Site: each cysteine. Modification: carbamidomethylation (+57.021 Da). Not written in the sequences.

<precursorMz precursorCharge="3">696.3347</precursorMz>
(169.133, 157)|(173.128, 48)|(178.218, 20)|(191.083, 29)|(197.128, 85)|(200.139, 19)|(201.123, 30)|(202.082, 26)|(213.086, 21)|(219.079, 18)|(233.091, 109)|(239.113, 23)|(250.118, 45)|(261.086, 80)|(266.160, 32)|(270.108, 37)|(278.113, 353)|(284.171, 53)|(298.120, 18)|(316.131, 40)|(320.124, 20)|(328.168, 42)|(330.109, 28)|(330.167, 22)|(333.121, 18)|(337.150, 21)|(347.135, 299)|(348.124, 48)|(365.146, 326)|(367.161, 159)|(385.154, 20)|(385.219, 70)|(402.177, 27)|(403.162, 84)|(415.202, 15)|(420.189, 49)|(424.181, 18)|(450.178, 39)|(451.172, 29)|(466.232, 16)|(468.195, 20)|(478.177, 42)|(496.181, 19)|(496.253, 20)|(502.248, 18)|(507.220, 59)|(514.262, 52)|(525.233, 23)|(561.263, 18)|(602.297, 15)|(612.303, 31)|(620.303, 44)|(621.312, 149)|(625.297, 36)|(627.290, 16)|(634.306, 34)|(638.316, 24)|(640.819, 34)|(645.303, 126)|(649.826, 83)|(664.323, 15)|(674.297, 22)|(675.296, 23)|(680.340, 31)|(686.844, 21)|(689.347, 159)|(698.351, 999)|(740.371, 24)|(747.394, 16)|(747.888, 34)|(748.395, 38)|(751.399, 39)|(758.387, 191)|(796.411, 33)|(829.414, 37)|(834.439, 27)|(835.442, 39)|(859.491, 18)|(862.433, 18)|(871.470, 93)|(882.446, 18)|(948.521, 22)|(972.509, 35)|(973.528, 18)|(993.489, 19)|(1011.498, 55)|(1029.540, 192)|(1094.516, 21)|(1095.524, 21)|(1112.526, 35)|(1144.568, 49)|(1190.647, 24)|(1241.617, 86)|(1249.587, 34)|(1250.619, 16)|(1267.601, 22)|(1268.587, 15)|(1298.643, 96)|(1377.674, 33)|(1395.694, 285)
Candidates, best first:
#1 YNSMPVPGPN(deam)GTILMETHK, probability 0.99
PTMs: deamidation on N10
Molecular formula: C91H143N23O29S2
Intensity explained: 77%
Bonds covered: 16 of 18
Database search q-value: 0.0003
Source protein: High affinity copper uptake protein 1 (SLC31A1, O15431)
Position in protein: 103-121
Species: Homo sapiens
Neutral mass: 2085.982 Da
Order taken from the database: Y1-N2, H18-K19
Peak identities: 698.351 = y13(2+); 278.113 = b2; 365.146 = b3; 347.135 = b3-H2O; 1395.694 = y13; 1029.540 = y9; 758.387 = y6; 689.347 = y13-H2O(2+); 367.161 = int(PGPN(deam)); 169.133 = int(PV-CO); 621.312 = y11(2+); 645.303 = y5; 1298.643 = y12; 871.470 = y7; 1241.617 = y11; 197.128 = int(PV); 649.826 = y12(2+); 261.086 = b2-NH3; 385.219 = y3; 284.171 = y2; 514.262 = y4; 1144.568 = y10; 250.118 = a2; 328.168 = int(MPV); 478.177 = b4-H2O; 316.131 = int(SMP); 748.395 = y14(2+)+i; 270.108 = int(GPN(deam)); 972.509 = y8; 747.888 = y14(2+); 640.819 = y12-H2O(2+); 796.411 = y15(2+); 1377.674 = y13-H2O; 266.160 = y2-H2O; 612.303 = y11-H2O(2+); 202.082 = int(NS); 740.371 = y6-H2O; 525.233 = int(PGPN(deam)GT); 239.113 = int(TH); 674.297 = b6-H2O; 337.150 = a3; 213.086 = int(PN(deam)); 468.195 = a4; 496.253 = y4-H2O; 496.181 = b4; 219.079 = int(SM); 333.121 = int(NSM); 298.120 = int(SMP-H2O); 424.181 = int(PGPN(deam)G); 627.290 = y5-H2O; 415.202 = int(SMPV)

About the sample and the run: Sample origin: Homo sapiens. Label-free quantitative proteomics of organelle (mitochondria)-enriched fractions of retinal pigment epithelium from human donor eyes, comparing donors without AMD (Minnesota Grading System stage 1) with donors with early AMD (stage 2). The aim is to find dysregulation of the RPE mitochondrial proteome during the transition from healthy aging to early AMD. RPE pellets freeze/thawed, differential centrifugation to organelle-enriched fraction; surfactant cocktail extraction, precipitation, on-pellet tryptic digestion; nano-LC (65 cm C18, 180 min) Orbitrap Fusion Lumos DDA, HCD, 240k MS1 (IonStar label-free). Sample conditions: material: retinal pigment epithelium, organelle-enriched fraction; clinical group: early AMD (Minnesota Grading System stage 2). The proteins had been digested by trypsin. Spectra were acquired on Orbitrap Fusion Lumos.